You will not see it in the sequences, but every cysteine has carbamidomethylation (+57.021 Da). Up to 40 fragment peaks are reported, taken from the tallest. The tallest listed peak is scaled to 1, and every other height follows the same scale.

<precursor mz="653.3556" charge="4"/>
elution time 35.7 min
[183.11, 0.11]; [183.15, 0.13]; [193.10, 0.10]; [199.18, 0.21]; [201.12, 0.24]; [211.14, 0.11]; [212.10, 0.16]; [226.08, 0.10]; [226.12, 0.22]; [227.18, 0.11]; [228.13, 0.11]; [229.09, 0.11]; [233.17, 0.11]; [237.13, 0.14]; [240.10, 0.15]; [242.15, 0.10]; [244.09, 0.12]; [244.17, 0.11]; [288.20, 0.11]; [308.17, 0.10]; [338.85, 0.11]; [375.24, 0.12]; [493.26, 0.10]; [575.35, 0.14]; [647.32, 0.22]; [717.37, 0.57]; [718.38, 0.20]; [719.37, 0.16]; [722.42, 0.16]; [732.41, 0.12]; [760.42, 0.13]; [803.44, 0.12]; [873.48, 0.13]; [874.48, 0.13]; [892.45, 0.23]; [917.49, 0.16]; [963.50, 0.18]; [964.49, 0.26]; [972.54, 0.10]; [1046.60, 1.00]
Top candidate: VHAQGPGLNEAFTNKPNLFTVVTR
Probability correct: 0.90
Alternative assignments: -
Mods: none
Monoisotopic mass: 2609.3714 Da
Error: +8.4 ppm
Share of listed intensity explained: 35%
Protein match: Filamin B (FLNB, H0VH35)
Taxon: Cavia porcellus
Order taken from the database: V1-H2, Q4-G5, P6-G7, N9-K15, P16-L18, T20-V21, V22-R24
Peak labels: [(212.10, "int(GPG)"), (237.13, "b2"), (308.17, "b3"), (375.24, "y3"), (493.26, "b5"), (575.35, "y5"), (647.32, "b7"), (722.42, "y6"), (760.42, "b8"), (917.49, "y16-NH3++"), (1046.60, "y9")]

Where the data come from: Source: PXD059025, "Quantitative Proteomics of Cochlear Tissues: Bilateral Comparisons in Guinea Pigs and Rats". Species in the dataset: Rattus norvegicus and Cavia porcellus. Recorded for this sample: run type: fraction series; material: cochlea (whole tissue); health: healthy; extract: SDS-PAGE in-gel trypsin digest; fraction: gel slice 2. The peptides result from digestion with trypsin. Fragmentation was carried out by HCD, with Q Exactive as the instrument.